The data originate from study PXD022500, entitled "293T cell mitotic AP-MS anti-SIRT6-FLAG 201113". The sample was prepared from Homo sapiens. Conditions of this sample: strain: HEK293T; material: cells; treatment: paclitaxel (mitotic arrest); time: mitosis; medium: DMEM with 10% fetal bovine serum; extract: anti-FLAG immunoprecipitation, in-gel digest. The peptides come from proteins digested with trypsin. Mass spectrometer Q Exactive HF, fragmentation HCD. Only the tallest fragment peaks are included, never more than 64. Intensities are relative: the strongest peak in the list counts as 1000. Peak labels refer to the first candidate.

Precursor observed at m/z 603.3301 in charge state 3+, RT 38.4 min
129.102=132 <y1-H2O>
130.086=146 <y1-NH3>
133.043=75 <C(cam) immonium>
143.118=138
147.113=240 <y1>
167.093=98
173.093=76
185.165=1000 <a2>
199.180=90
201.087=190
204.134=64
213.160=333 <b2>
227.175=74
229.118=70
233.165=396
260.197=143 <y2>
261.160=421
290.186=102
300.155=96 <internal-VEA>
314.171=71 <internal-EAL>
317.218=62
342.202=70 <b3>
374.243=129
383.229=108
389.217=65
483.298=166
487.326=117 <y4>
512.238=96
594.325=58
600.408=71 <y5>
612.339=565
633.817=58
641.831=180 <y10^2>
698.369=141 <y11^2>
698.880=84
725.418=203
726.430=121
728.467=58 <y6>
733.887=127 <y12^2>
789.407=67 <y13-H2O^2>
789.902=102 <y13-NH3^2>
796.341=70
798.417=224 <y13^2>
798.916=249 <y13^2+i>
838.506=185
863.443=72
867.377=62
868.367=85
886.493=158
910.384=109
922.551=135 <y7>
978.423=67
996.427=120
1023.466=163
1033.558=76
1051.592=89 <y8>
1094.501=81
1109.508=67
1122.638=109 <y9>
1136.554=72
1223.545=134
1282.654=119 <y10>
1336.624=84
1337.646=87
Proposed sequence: LVEALC(cam)AEH(cam)QINLIK 90%
Modifications: carbamidomethylation on C6 and carbamidomethylation on H9 | Precursor error: +1.3 ppm | Matched intensity: 44% | Backbone bonds with an ion: 12 of 14 | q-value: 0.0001 | From protein: Small ribosomal subunit protein eS12 (RPS12, P25398) | Residues: 64-78 | Organism: Homo sapiens | Measured neutral mass: 1806.968 Da | Order not shown by the fragments: L1-V2, N12-L13